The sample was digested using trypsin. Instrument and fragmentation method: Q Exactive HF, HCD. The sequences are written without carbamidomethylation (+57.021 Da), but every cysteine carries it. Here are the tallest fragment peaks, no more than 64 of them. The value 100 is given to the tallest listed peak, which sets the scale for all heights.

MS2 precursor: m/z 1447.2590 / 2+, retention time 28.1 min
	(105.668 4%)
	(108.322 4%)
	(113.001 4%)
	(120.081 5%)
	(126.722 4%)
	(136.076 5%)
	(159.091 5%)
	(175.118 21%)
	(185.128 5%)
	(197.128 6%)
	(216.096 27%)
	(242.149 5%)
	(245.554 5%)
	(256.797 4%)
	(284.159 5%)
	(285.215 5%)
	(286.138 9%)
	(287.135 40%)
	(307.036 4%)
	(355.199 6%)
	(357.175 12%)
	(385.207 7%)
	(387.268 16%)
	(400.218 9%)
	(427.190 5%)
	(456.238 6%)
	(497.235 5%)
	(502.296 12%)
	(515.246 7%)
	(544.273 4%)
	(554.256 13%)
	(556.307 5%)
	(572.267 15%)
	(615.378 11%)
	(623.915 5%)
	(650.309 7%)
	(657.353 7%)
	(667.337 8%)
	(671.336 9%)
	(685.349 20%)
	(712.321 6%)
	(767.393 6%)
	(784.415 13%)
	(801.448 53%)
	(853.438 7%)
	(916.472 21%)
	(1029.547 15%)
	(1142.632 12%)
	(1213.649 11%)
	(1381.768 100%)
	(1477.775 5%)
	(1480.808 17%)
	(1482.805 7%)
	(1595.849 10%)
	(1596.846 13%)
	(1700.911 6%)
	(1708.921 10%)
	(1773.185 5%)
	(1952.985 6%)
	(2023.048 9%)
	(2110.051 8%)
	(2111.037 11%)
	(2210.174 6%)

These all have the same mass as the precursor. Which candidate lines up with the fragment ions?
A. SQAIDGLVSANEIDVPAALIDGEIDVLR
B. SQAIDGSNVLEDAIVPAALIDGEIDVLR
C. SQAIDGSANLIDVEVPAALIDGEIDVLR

Option A: SQAIDGLVSANEIDVPAALIDGEIDVLR. The b and y ions that match come to 20 for A, 15 for B and 16 for C.

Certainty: almost certain
Ions assigned: y1 = 175.12, internal AI = 185.13, internal VP = 197.13, b2 = 216.10, internal IDG = 286.14, b3 = 287.14, internal NEI = 357.18, internal DGLV = 385.21, y3 = 387.27, b4 = 400.22, b5-H2O = 497.24, y4 = 502.30, b5 = 515.25, a6 = 544.27, b6-H2O = 554.26, b6 = 572.27, y5 = 615.38, a7 = 657.35, b7-H2O = 667.34, b7 = 685.35, b8-NH3 = 767.39, b8 = 784.42, y7 = 801.45, b9-H2O = 853.44, y8 = 916.47, y9 = 1029.55, y10 = 1142.63, y13 = 1381.77, y14 = 1480.81, y15 = 1595.85, y15 isotope = 1596.85, y16 = 1708.92, y19 = 2023.05